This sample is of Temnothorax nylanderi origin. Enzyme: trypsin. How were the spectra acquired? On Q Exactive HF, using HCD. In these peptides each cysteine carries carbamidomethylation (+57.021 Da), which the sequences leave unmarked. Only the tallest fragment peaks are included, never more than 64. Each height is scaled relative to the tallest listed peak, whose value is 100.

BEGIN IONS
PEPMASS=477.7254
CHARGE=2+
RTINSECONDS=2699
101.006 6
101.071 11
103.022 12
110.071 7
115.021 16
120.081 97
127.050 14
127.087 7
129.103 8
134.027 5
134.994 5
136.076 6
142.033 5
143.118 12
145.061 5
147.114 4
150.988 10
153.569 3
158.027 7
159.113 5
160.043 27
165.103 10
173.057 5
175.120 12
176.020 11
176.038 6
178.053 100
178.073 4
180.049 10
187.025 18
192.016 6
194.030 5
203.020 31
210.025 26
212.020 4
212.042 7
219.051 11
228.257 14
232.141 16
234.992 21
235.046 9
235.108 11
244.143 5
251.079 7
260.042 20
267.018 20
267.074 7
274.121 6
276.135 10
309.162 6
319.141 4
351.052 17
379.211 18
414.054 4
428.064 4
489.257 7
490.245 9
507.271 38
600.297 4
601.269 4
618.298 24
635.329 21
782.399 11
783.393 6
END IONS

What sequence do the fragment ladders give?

A neutral mass of 953.436 Da follows from the precursor at m/z 477.7254 with charge 2+.

The y ions, taken from the C-terminus, build up from water plus a proton (19.018):
y1 175.120: +156.102 = R
y2 232.141: +57.021 = G
y3 379.211: +147.070 = F
y4 507.271: +128.060 = Q
y5 635.329: +128.058 = Q
y6 782.399: +147.070 = F
Gap from the last y ion to MH+: 172.04 = a gap consistent with D + G

Reading, N- to C-terminus: <172.04>FQQFGR (unresolved stretches are given as masses).

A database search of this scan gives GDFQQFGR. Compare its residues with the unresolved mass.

The gap of 172.04 is GD, calculated 172.048.
Peptide mass: 953.436 Da (calculated).

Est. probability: 0.99
Peak identities: 101.071: imm. Q | 120.081: imm. F | 145.061: a2 | 173.057: b2 | 175.120: y1 | 232.141: y2 | 379.211: y3 | 489.257: y4-H2O | 490.245: y4-NH3 | 507.271: y4 | 618.298: y5-NH3 | 635.329: y5 | 782.399: y6